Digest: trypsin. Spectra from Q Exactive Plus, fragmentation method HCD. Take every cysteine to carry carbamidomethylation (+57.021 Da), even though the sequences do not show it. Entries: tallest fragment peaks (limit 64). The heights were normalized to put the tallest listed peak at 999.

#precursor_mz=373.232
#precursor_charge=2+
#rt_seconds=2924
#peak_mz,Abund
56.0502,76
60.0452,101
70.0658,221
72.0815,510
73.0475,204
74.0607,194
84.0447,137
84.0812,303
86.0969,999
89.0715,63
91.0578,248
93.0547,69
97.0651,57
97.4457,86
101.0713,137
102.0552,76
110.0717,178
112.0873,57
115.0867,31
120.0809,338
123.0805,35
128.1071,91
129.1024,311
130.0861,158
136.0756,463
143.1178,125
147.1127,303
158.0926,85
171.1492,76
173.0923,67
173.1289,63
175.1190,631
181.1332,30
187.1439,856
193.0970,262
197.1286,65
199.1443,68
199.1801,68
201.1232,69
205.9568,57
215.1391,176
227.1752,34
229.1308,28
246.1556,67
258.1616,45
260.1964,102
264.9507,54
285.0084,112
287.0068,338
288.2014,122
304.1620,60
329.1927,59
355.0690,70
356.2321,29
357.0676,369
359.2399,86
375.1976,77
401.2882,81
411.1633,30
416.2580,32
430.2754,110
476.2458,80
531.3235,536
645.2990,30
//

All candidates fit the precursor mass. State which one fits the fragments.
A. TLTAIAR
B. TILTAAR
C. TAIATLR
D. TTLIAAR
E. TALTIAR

Choose A, TLTAIAR.

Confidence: 99%
Peak labels:
y1 175.1190
y2 246.1556
y3 359.2399
y4 430.2754
y5 531.3235
b2 215.1391
y1-NH3 158.0926
y2-NH3 229.1308
b2-H2O 197.1286
a1 74.0607
a2 187.1439
Imm-L/I 86.0969
Imm-R-NH3 112.0873